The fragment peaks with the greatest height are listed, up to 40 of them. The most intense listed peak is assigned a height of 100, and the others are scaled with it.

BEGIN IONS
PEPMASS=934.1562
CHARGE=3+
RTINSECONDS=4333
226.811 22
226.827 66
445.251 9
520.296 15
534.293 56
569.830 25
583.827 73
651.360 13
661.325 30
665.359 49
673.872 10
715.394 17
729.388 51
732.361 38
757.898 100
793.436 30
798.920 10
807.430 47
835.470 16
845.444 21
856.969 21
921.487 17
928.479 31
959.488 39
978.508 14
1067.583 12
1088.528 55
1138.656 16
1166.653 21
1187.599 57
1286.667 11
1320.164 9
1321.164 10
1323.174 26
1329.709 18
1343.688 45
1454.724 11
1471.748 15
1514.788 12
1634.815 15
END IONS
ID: (+304.21)-RYVESQVYQGVVENLASEQAAR
Confidence: near certain, 99%
PTMs: a TMTpro tag on the N-terminus | Molecular formula: C115[13C]7H195N33[15N]2O40 | Explained intensity: 77% | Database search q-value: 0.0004 | Order not shown by the fragments: R1-Q6, S17-E18, Q19-R22
Explained peaks: 445.251 (y4), 534.293 (b6++), 583.827 (b7++), 661.325 (y6), 665.359 (b8++), 729.388 (b9++), 732.361 (y7), 757.898 (b10++), 798.920 (b11-NH3++), 807.430 (b11++), 845.444 (y8), 856.969 (b12++), 921.487 (b13++), 928.479 (precursor-NH3+++), 959.488 (y9), 978.508 (b14++), 1067.583 (b6), 1088.528 (y10), 1138.656 (a7), 1166.653 (b7), 1187.599 (y11), 1286.667 (y12), 1329.709 (b8), 1343.688 (y13), 1454.724 (y14-NH3), 1471.748 (y14), 1514.788 (b10), 1634.815 (y15)

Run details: The peptides come from proteins digested with trypsin. Tandem mass spectra were obtained on Orbitrap Fusion Lumos.